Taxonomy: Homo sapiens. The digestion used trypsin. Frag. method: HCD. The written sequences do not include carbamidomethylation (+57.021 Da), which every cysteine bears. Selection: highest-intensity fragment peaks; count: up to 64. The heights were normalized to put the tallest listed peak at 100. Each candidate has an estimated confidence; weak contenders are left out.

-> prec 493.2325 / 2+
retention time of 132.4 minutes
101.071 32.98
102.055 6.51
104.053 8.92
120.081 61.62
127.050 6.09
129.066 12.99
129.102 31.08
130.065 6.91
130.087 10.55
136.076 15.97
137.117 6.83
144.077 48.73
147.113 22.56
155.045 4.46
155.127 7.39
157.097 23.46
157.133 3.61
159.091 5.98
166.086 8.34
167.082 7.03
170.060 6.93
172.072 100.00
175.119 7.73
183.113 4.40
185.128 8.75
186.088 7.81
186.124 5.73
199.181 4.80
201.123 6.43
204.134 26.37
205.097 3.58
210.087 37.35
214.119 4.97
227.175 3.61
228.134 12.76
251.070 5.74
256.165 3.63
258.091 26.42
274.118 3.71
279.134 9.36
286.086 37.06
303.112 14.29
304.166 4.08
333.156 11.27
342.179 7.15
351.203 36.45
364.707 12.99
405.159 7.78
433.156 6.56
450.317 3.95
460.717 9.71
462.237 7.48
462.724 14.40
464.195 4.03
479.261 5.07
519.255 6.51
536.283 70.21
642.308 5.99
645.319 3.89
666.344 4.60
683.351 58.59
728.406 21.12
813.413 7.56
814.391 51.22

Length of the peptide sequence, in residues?
8 residues.

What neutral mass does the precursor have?
984.450 Da, from (m/z − 1.00728) × 2.

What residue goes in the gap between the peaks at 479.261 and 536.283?
The observed gap, 57.022, agrees with the residue mass of glycine (G), 57.021.

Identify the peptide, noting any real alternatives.
1. [Carbamyl]-QMFGQFGK (99%)

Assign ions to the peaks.
147.113 (y1), 204.134 (y2), 351.203 (y3), 479.261 (y4), 536.283 (y5), 683.351 (y6), 342.179 (y6++), 814.391 (y7), 172.072 (b1), 303.112 (b2), 129.102 (y1-H2O), 130.087 (y1-NH3), 186.124 (y2-H2O), 462.237 (y4-NH3), 519.255 (y5-NH3), 286.086 (b2-NH3), 433.156 (b3-NH3), 144.077 (a1), 186.088 (internal GQ), 205.097 (internal FG), 333.156 (internal FGQ), 464.195 (internal MFGQ), 101.071 (imm Q), 104.053 (imm M), 120.081 (imm F)

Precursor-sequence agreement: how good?
The computed m/z is 493.2316; the error is therefore +1.7 ppm.

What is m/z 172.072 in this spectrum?
You are looking at b1 at m/z 172.072, which corresponds to the first residue (Q), charge 1+.

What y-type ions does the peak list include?
y1, y2, y3, y4, y5, y6 and y7.

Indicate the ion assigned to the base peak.
You are looking at b1 at m/z 172.072, which corresponds to the first residue (Q), charge 1+.